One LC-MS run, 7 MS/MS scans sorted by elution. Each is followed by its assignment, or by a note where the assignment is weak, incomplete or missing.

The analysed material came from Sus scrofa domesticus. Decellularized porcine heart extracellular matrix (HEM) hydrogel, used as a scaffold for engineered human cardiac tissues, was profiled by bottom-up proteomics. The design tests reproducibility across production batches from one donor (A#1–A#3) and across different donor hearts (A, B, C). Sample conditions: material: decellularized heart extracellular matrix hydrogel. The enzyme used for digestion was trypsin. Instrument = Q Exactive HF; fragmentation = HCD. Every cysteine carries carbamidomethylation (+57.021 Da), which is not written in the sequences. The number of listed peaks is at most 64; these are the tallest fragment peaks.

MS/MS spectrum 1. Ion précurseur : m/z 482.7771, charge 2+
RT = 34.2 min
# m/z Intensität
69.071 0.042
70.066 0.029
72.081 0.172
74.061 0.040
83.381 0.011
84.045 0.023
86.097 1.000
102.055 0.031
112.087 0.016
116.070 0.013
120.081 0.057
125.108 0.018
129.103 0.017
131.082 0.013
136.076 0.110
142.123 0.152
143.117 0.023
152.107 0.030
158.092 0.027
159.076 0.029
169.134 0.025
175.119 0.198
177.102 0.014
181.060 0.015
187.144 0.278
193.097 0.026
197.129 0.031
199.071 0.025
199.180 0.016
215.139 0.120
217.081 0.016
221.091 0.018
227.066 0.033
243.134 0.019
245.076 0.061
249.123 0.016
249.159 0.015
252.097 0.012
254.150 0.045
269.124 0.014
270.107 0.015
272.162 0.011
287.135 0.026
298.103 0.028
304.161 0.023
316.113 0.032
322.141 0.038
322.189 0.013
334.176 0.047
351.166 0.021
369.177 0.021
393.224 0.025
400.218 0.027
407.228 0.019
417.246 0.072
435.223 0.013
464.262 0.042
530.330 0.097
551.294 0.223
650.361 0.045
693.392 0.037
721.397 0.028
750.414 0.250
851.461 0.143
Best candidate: ITGYIIER
Certainty: 50%
Other possibilities: ITGYLIER [50%]
Observed mass: 963.540 Da
Annotated peaks, assuming the first:
- Imm-T, 74.061
- Imm-E-H2O, 84.045
- Imm-L/I, 86.097
- Imm-E, 102.055
- Imm-R-NH3, 112.087
- int TG-CO, 131.082
- Imm-Y, 136.076
- y1-NH3, 158.092
- int TG, 159.076
- y1, 175.119
- a2, 187.144
- int GY-CO, 193.097
- b2-H2O, 197.129
- b2, 215.139
- int GY, 221.091
- int IE, 243.134
- b3-H2O, 254.150
- b3, 272.162
- y2-NH3, 287.135
- y2, 304.161
- int TGY, 322.141
- int GYI, 334.176
- y3-NH3, 400.218
- a4, 407.228
- y3, 417.246
- b4, 435.223
- y4, 530.330
- y5, 693.392
- y6, 750.414
- y7, 851.461

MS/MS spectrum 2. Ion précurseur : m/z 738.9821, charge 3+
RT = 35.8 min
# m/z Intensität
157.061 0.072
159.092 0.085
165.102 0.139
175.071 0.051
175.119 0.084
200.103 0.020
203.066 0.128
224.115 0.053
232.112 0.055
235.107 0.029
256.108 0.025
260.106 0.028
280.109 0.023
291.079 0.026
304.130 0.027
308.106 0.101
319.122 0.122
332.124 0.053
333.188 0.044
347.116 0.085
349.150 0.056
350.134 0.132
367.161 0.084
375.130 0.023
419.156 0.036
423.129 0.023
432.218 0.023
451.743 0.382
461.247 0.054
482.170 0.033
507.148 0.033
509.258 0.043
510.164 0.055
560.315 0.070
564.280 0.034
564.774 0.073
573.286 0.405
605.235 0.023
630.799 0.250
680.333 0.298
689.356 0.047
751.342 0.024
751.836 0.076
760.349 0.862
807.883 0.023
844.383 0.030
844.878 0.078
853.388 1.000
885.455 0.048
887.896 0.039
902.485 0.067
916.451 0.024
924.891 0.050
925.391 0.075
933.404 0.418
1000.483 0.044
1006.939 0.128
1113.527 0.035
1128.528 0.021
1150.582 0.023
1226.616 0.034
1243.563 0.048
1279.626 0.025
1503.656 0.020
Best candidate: SDFCWCVDQDGREVQGTR
Certainty: 99%
Calculated mass: 2213.9219 Da; Observed mass: 2213.924 Da
Annotated peaks:
- Imm-W, 159.092
- a2, 175.071
- y1, 175.119
- b2, 203.066
- int CV-CO, 232.112
- int CV, 260.106
- int FC-CO, 280.109
- int FC, 308.106
- int CW-CO, 319.122
- b3-H2O, 332.124
- y3, 333.188
- int CW, 347.116
- b3, 350.134
- y8 2+, 451.743
- y4, 461.247
- a4, 482.170
- int CWC, 507.148
- y9 2+, 509.258
- b4, 510.164
- y5, 560.315
- y10-H2O 2+, 564.280
- y10-NH3 2+, 564.774
- y10 2+, 573.286
- y11 2+, 630.799
- y12 2+, 680.333
- y6, 689.356
- y13-H2O 2+, 751.342
- y13-NH3 2+, 751.836
- y13 2+, 760.349
- y14-H2O 2+, 844.383
- y14-NH3 2+, 844.878
- y14 2+, 853.388
- y8-NH3, 885.455
- y8, 902.485
- y15-NH3 2+, 924.891
- y15-NH3 2+ 13C, 925.391
- y15 2+, 933.404
- y9-NH3, 1000.483
- y16 2+, 1006.939
- y10-NH3, 1128.528
- y11-NH3, 1243.563

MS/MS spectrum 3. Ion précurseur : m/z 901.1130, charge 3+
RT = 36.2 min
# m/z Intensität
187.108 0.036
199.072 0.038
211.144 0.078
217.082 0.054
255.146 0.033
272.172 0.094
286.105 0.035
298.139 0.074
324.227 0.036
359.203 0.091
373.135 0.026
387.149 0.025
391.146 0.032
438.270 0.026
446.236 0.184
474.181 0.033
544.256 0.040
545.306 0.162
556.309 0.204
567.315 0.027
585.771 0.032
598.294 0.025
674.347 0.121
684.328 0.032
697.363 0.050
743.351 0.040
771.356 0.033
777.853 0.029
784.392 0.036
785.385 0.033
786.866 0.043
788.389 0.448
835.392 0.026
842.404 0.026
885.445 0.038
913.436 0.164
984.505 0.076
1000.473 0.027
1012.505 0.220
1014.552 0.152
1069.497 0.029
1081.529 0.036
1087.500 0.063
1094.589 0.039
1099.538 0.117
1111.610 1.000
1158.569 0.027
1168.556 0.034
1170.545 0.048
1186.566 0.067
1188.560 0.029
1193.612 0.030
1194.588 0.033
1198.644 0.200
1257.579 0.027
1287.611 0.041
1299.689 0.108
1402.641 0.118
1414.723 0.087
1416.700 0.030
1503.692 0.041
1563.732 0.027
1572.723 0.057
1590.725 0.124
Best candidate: VSEPDRTGAVSSTDTSPLLNEVSSPR
Certainty: 99%
Calculated mass: 2700.3202 Da; Observed mass: 2700.317 Da
Annotated peaks:
- b2, 187.108
- int SE-H2O, 199.072
- int PL, 211.144
- int SE, 217.082
- y2-NH3, 255.146
- y2, 272.172
- b3-H2O, 298.139
- int PLL, 324.227
- y3, 359.203
- int SSTD, 391.146
- int PLLN, 438.270
- y4, 446.236
- y5, 545.306
- y10 2+, 556.309
- int PLLNE, 567.315
- int PDRTGA, 598.294
- y6, 674.347
- b6, 684.328
- b15-H2O 2+, 743.351
- y7-NH3, 771.356
- b7, 785.385
- b16-H2O 2+, 786.866
- y7, 788.389
- b17-H2O 2+, 835.392
- b8, 842.404
- a9, 885.445
- b9, 913.436
- a10, 984.505
- b10, 1012.505
- y9, 1014.552
- b11-H2O, 1081.529
- y10-NH3, 1094.589
- b11, 1099.538
- y10, 1111.610
- a12, 1158.569
- b12-H2O, 1168.556
- b12, 1186.566
- y11, 1198.644
- b13, 1287.611
- y12, 1299.689
- b14, 1402.641
- y13, 1414.723
- b15, 1503.692
- b16-H2O, 1572.723
- b16, 1590.725

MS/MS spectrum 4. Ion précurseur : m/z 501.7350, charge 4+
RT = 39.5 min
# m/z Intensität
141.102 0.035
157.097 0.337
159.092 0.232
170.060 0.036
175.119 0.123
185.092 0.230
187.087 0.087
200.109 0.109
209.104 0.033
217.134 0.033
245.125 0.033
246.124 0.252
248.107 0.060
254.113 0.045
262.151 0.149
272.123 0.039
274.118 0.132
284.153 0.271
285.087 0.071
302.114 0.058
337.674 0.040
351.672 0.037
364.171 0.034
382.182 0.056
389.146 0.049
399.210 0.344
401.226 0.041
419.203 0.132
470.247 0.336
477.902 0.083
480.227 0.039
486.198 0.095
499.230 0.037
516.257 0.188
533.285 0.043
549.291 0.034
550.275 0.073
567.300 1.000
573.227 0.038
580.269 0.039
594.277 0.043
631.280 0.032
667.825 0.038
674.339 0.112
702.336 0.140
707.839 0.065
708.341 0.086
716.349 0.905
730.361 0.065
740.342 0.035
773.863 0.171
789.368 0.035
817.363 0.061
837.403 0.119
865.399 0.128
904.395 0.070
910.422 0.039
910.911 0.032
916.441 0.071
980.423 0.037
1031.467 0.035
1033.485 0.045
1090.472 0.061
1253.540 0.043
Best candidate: SPSWDPFRDWYPAHSR
Certainty: 99%
Calculated mass: 2002.9074 Da; Observed mass: 2002.911 Da
Annotated peaks:
- a2, 157.097
- Imm-W, 159.092
- y1, 175.119
- b2, 185.092
- y3 2+, 200.109
- int AH, 209.104
- y2-NH3, 245.125
- int SW-CO, 246.124
- b3-H2O, 254.113
- y2, 262.151
- b3, 272.123
- int SW, 274.118
- y5 2+, 284.153
- int WD, 302.114
- y3-NH3, 382.182
- int SWD, 389.146
- y3, 399.210
- int FRD, 419.203
- y4, 470.247
- y11 3+, 477.902
- int PSWD, 486.198
- int DPFR, 516.257
- y5-H2O, 549.291
- y5-NH3, 550.275
- y5, 567.300
- b5, 573.227
- y10 2+, 667.825
- int PFRDW, 702.336
- y11-NH3 2+, 707.839
- y11-NH3 2+ 13C, 708.341
- y11 2+, 716.349
- y6, 730.361
- y12 2+, 773.863
- int PFRDWY, 865.399
- y14 2+, 910.422
- y7, 916.441
- y8, 1031.467

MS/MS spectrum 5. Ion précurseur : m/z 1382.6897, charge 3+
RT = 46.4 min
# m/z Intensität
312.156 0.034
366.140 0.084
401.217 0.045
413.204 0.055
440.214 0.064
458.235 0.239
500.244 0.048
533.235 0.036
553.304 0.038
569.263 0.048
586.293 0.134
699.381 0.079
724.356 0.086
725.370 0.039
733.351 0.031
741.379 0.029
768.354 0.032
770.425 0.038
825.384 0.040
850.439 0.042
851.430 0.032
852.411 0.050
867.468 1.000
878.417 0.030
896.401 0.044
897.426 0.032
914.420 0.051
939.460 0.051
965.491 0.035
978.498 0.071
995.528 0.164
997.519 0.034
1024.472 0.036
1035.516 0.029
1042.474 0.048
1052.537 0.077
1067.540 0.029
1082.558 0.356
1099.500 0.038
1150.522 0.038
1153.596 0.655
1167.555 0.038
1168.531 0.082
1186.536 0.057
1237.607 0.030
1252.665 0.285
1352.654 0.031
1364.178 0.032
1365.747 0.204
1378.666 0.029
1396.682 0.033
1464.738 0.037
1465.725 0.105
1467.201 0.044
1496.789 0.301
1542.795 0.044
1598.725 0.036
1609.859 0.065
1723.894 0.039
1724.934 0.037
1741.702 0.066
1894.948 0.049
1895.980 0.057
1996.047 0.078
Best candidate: YSLSYTAGAQGSPLSDPDVQITGNNIMLVASQPALQGPER
Certainty: 99%
Calculated mass: 4145.0375 Da; Observed mass: 4145.047 Da
Annotated peaks:
- int PDV, 312.156
- y3, 401.217
- int PLSD, 413.204
- int PDVQ, 440.214
- y4, 458.235
- y5-NH3, 569.263
- y5, 586.293
- y6, 699.381
- b7-H2O, 768.354
- y7, 770.425
- b8-H2O, 825.384
- y8-NH3, 850.439
- y8, 867.468
- b9-H2O, 896.401
- b9, 914.420
- y9-NH3, 978.498
- y9, 995.528
- b10-H2O, 1024.472
- b10, 1042.474
- y10, 1082.558
- b11, 1099.500
- y11, 1153.596
- b12-H2O, 1168.531
- b12, 1186.536
- y12, 1252.665
- y13, 1365.747
- b14-H2O, 1378.666
- b14, 1396.682
- b15-H2O, 1465.725
- y14, 1496.789
- b16, 1598.725
- y15, 1609.859
- y16, 1723.894
- y18, 1894.948
- y19, 1996.047

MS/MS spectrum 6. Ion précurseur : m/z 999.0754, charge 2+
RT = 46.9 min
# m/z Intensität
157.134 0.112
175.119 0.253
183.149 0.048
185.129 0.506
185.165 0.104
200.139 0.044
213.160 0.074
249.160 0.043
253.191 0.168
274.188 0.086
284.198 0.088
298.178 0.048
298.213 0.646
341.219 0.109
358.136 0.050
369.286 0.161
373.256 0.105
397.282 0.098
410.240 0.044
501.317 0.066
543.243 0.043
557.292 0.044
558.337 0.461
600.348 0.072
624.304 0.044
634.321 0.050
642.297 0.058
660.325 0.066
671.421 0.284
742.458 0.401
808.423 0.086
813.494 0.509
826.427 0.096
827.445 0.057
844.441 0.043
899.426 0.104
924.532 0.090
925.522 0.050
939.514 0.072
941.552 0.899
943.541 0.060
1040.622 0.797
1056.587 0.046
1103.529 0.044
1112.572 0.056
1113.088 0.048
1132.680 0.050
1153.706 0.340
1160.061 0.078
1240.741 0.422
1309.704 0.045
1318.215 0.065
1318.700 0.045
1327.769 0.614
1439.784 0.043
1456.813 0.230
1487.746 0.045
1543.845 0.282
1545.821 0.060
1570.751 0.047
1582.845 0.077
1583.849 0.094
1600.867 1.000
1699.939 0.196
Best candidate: IALVGSESSLVQAALGQVVR
Certainty: 99%
Calculated mass: 1996.1317 Da; Observed mass: 1996.136 Da
Annotated peaks:
- a2, 157.134
- y1, 175.119
- b2, 185.129
- int LV-CO, 185.165
- int LV, 213.160
- y2, 274.188
- int ALV, 284.198
- b3, 298.213
- int LVQ, 341.219
- a4, 369.286
- y3, 373.256
- b4, 397.282
- y4, 501.317
- y5, 558.337
- y6, 671.421
- y7, 742.458
- y8, 813.494
- b9-H2O, 826.427
- b9, 844.441
- y9-NH3, 924.532
- b10-H2O, 939.514
- y9, 941.552
- y10, 1040.622
- b11, 1056.587
- y11, 1153.706
- y12, 1240.741
- b14-NH3, 1309.704
- y13, 1327.769
- y14, 1456.813
- y15, 1543.845
- y16-H2O, 1582.845
- y16-NH3, 1583.849
- y16, 1600.867
- y17, 1699.939

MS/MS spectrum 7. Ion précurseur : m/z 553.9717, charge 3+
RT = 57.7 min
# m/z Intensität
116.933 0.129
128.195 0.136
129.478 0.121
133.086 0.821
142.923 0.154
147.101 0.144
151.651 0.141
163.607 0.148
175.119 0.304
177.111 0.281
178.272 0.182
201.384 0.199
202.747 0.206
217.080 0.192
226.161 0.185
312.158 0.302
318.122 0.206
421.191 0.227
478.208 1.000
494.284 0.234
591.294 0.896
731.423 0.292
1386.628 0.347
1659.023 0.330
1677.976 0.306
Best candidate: DTLALLSELLLGMDR
Certainty: 90%
Calculated mass: 1658.8913 Da; Observed mass: 1658.893 Da
Annotated peaks:
- y1, 175.119
- b2, 217.080
- b3-H2O, 312.158
- y3, 421.191
- y4, 478.208
- y5, 591.294